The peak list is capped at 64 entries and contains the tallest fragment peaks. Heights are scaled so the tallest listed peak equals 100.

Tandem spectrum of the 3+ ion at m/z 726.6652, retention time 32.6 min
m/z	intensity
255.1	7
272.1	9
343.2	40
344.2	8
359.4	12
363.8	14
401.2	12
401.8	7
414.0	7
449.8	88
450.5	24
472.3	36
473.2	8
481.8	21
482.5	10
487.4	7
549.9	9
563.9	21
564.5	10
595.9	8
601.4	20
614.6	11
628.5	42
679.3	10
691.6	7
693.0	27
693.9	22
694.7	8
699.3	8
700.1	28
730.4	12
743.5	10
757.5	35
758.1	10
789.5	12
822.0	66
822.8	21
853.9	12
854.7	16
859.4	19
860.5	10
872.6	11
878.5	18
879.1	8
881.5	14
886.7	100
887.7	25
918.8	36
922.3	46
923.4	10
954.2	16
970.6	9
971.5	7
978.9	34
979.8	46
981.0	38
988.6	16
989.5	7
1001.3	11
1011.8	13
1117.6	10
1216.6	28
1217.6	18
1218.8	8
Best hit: (tmt)-EAGM(ox)RGDVEEEEEEAPR - very strong, 99%
Modifications: a TMT 6/10/11-plex tag on the N-terminus and oxidation on M4
Molecular formula: C84[13C]4H141N24[15N]O37S
Intensity explained: 28%
Cleavages seen: 11 of 16
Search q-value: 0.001
Observed mass: 2176.974 Da
Residues whose order the peaks leave open: A2-G3, M4-D7, P16-R17
Identified fragments: {"y(2)": 272.1, "y(3)": 343.2, "y(4)": 472.3, "y(5)": 601.4, "y(6)": 730.4, "y(7)": 859.4, "y(8)": 988.6, "y(9)": 1117.6, "y(10)": 1216.6, "b(1)": 359.4, "b(3)": 487.4, "b(7)^2": 481.8, "b(9)^2": 595.9, "b(12)^2": 789.5, "b(13)^2": 853.9, "b(14)^2": 918.8, "b(15)^2": 954.2, "y(2)-NH3": 255.1, "y(4)+i": 473.2, "y(7)+i": 860.5, "y(8)+i": 989.5, "y(10)+i": 1217.6}

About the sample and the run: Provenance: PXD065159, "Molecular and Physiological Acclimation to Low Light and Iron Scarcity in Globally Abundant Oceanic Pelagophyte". The material is from Pelagomonas calceolata. The study examines how the marine pelagophyte Pelagomonas calceolata acclimates to combined iron and light limitation. Cultures grown at high or low light and iron replete, deplete, or iron-resupplied were sampled at day and night for TMT-labelled proteomics, pooled into five TMT 10-plex sets with internal reference channels and fractionated by high-pH chromatography. Sample details: strain: CCMP1756; material: cells; medium: Aquil synthetic seawater; mixed conditions: iron replete, deplete and resupply at high and low light, day and night, plus pooled reference; fraction: 3. The digestion used trypsin. The mass spectrometer used was LTQ Orbitrap Velos, with CID as the fragmentation method. Fragment tolerance: 0.5 m/z.